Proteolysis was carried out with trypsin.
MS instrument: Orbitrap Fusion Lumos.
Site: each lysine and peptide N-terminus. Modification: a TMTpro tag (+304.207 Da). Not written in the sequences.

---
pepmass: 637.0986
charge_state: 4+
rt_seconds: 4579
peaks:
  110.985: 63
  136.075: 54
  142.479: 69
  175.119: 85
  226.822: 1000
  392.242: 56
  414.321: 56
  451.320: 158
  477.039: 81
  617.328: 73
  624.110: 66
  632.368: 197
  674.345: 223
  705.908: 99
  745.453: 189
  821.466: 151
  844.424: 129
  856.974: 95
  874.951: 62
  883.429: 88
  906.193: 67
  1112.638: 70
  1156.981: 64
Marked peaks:
* 175.119 = y1
* 617.328 = y5
* 632.368 = b4
* 674.345 = y6
* 745.453 = b5
* 821.466 = b13^2+
* 844.424 = y15^2+
Top candidate: VNGGLLVQDRDLGMVGAEELR
Est. probability: 0.90
Formula: C102[13C]7H186N30[15N]2O35S; Intensity explained: 33%; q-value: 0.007; Neutral mass: 2544.365 Da